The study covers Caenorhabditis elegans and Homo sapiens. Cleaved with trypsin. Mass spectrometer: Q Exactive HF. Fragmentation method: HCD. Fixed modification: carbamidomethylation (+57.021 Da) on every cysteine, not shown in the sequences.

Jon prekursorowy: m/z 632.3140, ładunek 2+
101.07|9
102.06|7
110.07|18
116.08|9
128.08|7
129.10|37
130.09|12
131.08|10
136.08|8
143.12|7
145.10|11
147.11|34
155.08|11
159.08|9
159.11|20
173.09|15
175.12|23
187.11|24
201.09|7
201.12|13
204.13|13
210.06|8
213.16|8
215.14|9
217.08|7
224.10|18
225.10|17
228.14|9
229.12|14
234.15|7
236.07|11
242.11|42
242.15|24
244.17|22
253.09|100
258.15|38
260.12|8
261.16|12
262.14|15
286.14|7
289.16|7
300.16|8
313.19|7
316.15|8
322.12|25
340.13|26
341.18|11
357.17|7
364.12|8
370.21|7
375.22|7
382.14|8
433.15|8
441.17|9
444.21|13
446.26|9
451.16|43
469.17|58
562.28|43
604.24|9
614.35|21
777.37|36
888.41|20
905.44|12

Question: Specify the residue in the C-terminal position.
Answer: It is lysine (K).

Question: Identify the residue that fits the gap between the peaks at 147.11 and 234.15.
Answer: Delta = 87.04; match: serine (S) (residue mass 87.03).

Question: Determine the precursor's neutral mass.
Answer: 1262.613 Da, where the mass equals 2 times (m/z − 1.00728).

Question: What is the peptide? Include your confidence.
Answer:
1. ATSVQGSAPSSGSK - confident

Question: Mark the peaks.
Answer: 101.07 is imm(Q) | 129.10 is y1-H2O | 130.09 is y1-NH3 | 145.10 is a2 | 147.11 is y1 | 155.08 is b2-H2O | 173.09 is b2 | 234.15 is y2 | 242.11 is b3-H2O | 260.12 is b3 | 341.18 is b4-H2O | 444.21 is y10-H2O 2+ | 562.28 is y6 | 777.37 is y9 | 888.41 is y10-NH3 | 905.44 is y10

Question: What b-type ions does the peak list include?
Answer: b2 and b3.